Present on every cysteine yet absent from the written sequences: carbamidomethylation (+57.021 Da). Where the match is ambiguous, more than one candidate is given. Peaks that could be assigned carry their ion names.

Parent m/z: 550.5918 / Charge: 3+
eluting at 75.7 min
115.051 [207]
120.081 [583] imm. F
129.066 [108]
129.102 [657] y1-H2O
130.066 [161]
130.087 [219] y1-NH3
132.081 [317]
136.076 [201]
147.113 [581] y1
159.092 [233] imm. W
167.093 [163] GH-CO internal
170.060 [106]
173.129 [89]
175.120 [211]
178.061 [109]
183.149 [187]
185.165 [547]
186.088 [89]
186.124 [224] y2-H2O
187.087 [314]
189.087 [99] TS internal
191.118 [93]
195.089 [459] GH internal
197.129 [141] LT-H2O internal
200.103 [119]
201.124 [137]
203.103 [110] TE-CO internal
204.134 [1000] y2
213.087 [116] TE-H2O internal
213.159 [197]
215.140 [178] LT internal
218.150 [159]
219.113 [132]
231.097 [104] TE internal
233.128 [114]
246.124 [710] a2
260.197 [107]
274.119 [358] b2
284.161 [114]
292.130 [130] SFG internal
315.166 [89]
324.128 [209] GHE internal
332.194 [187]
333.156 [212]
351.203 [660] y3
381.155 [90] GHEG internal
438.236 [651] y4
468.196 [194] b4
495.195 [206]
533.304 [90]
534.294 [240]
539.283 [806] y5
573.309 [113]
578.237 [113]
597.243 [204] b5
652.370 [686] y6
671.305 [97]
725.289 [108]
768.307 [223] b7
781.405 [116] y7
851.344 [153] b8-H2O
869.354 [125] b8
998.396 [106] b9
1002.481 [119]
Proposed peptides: {"SWGHEGNTELTSFGK": 0.99}
Modified residues: none
Elemental formula: C72H104N20O25
Calculated monoisotopic mass: 1648.7481 Da
Mass error: +3.3 ppm
Matched intensity: 66%
Bond coverage: 11 of 14
Observed mass: 1648.754 Da

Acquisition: The study's record names Caenorhabditis elegans and Homo sapiens. The peptides result from digestion with trypsin. Tandem mass spectra were obtained on Q Exactive HF by means of HCD fragmentation.